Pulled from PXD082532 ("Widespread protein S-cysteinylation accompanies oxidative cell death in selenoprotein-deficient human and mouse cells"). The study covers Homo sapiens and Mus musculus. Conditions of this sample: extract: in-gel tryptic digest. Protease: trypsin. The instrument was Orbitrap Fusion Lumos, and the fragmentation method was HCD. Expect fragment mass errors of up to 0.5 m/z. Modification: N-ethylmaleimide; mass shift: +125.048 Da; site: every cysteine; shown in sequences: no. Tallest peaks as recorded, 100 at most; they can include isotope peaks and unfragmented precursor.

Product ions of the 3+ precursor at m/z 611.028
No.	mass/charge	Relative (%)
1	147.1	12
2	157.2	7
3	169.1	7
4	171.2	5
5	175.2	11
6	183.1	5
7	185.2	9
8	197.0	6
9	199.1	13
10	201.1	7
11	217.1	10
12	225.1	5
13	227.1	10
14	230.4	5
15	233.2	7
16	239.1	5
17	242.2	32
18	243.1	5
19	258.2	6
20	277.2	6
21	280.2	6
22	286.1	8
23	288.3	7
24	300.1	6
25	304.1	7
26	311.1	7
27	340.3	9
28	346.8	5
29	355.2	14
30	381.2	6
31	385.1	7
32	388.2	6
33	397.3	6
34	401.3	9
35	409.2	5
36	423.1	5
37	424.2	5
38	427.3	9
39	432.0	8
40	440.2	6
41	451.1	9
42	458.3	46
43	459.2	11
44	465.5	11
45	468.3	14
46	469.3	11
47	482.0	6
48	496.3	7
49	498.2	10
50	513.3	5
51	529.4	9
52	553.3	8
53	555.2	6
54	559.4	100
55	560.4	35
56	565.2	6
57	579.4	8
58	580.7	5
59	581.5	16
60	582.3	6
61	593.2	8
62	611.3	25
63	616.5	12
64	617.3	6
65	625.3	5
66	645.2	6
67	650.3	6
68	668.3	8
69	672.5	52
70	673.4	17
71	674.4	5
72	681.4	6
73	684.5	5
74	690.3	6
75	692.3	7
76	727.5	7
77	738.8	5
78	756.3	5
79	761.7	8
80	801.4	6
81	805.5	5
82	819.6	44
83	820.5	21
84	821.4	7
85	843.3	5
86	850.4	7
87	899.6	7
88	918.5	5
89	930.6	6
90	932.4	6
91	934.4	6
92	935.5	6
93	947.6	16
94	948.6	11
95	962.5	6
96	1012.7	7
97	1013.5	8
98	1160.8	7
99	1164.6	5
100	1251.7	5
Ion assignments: 157.2 = y1-H2O, 175.2 = y1, 225.1 = b2-NH3, 242.2 = b2, 288.3 = y2, 355.2 = b3, 401.3 = y3, 458.3 = y4, 459.2 = y4 13C, 465.5 = y8-H2O²⁺, 468.3 = b4, 559.4 = y5, 560.4 = y5 13C, 581.5 = b5, 672.5 = y6, 673.4 = y6 13C, 819.6 = y7, 820.5 = y7 13C, 947.6 = y8, 948.6 = y8 13C, 1012.7 = b9
Rank 1: LQLLLSSEQFITGLIR
Chance of being right: 99%
Molecular formula: C84H143N21O24; Observed mass: 1830.062 Da